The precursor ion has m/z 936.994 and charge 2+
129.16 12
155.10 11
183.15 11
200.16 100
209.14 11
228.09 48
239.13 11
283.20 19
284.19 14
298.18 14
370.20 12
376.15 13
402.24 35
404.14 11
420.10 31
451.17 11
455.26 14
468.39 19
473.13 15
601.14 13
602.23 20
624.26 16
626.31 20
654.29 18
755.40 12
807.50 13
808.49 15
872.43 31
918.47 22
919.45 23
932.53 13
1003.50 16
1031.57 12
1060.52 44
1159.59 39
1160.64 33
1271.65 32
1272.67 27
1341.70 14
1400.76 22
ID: NISSAQIVGPGPKPEASAK with a sodium ion in place of a proton (+21.982 Da); the site is not settled, 90%
Measured neutral mass: 1871.973 Da
Fragment matches:
mz,ion
129.16,y1-H2O
200.16,a2
228.09,b2
298.18,b3-NH3
376.15,y4
402.24,b4
455.26,b5-H2O
473.13,b5
601.14,b6
624.26,y6
1003.50,y10
1060.52,y11
1159.59,y12
1160.64,y12 isotope
1272.67,y13
1400.76,y14

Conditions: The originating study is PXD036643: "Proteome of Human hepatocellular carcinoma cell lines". Sample source (organism): Homo sapiens. The proteins had been digested by trypsin. Instrument = Q Exactive HF; fragmentation = HCD. The fragment scans are low resolution (about ±0.5 m/z).